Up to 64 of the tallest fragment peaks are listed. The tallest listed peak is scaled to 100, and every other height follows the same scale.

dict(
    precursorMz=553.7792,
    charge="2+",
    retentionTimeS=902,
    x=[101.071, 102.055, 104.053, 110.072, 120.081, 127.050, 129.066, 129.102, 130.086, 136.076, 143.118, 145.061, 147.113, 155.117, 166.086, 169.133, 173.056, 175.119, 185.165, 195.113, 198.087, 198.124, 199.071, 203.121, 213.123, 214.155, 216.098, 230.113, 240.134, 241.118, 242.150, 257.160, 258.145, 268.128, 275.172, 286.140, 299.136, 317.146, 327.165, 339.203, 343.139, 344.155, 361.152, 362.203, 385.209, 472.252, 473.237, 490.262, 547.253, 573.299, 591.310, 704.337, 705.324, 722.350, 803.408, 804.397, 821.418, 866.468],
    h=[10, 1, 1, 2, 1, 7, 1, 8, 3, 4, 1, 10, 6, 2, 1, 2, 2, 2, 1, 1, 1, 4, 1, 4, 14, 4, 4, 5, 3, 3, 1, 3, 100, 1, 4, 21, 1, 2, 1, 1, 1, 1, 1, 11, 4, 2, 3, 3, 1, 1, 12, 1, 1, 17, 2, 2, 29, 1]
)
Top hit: [Carbamidomethyl]-DIVMTQSQK - 75% or D[Carbamidomethyl]IVMTQSQK - 10%
Neutral mass: 1105.544 Da
Annotation (first sequence): a2+ at 258.145 | y7+ at 821.418 | b2+ at 286.140 | y6+ at 722.350 | y5+ at 591.310 | y3+ at 362.203 | a1+ at 145.061 | imm. Q at 101.071 | y1-H2O+ at 129.102 | y1+ at 147.113 | int. TQ at 230.113 | int. QS at 216.098 | b3+ at 385.209 | y2+ at 275.172 | y4+ at 490.262 | y1-NH3+ at 130.086 | y4-NH3+ at 473.237 | y2-H2O+ at 257.160 | y7-NH3+ at 804.397 | y7-H2O+ at 803.408 | y4-H2O+ at 472.252 | b1+ at 173.056 | int. TQS at 317.146 | y6-NH3+ at 705.324 | y6-H2O+ at 704.337 | int. MTQ at 361.152 | int. QS-H2O at 198.087 | y5-H2O+ at 573.299 | imm. M at 104.053 | int. QSQ at 344.155 | int. TQS-H2O at 299.136 | b2-H2O+ at 268.128

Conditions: The digest was prepared with trypsin. Tandem mass spectra were obtained on Q Exactive HF by means of HCD fragmentation.